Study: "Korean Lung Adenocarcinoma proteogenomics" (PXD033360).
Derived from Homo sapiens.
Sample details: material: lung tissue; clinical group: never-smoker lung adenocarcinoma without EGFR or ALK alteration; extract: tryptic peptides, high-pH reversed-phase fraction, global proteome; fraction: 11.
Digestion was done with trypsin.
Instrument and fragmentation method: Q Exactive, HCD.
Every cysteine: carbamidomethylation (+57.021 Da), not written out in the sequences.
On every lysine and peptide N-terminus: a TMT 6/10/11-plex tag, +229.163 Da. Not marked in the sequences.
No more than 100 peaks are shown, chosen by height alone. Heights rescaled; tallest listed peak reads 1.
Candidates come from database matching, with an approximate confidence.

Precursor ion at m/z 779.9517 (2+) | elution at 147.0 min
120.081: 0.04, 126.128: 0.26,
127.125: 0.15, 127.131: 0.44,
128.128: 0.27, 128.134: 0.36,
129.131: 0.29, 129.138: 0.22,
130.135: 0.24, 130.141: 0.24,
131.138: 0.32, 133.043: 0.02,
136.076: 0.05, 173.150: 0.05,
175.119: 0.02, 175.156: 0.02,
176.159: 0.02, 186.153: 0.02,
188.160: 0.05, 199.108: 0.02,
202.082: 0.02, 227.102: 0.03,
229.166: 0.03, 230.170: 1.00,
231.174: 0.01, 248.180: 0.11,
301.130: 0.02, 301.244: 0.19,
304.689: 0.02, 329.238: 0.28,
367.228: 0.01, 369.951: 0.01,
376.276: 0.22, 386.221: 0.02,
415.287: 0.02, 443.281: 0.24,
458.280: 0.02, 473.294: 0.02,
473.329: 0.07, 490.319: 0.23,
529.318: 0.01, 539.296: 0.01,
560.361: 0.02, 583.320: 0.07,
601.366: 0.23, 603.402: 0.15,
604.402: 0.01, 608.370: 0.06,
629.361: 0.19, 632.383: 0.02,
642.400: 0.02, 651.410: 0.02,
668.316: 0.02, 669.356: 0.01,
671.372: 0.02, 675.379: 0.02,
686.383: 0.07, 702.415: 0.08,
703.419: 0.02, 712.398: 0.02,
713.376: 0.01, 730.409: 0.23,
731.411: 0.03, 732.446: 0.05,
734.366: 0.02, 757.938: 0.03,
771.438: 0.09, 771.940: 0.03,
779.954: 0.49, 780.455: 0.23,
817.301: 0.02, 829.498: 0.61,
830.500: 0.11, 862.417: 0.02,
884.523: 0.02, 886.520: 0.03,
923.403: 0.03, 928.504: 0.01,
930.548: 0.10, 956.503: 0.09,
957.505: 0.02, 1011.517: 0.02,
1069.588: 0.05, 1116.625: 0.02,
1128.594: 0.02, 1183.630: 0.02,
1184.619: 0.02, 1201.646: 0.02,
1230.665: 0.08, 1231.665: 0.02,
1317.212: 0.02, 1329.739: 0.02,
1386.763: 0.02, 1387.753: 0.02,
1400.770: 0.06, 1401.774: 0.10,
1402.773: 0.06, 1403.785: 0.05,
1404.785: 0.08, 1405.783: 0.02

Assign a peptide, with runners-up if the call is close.
* VNWTPEINK, very high

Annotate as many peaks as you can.
126.128 tag reporter
127.125 tag reporter
127.131 tag reporter
128.128 tag reporter
128.134 tag reporter
129.131 tag reporter
129.138 tag reporter
130.135 tag reporter
130.141 tag reporter
131.138 tag reporter
199.108 int TP
227.102 int PE
230.170 cleaved tag
231.174 cleaved tag isotope
301.130 int NW
301.244 a1+
329.238 b1+
376.276 y1+
415.287 a2+
443.281 b2+
473.294 y2-NH3+
490.319 y2+
601.366 a3+
603.402 y3+
604.402 y3+ isotope
629.361 b3+
702.415 a4+
703.419 a4+ isotope
712.398 b4-H2O+
713.376 b4-NH3+
730.409 b4+
731.411 b4+ isotope
732.446 y4+
771.438 prec-NH3++
771.940 prec-NH3++ isotope
779.954 prec++
780.455 prec++ isotope
829.498 y5+
830.500 y5+ isotope
928.504 a6+
930.548 y6+
956.503 b6+
957.505 b6+ isotope
1069.588 b7+
1116.625 y7+
1183.630 b8+
1230.665 y8+
1231.665 y8+ isotope

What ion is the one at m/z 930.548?
The peak at m/z 930.548 is y6+: the last 6 residues (TPEINK), charge 1+.

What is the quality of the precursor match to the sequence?
Against the calculated m/z of 779.9533, the error is -2.1 ppm.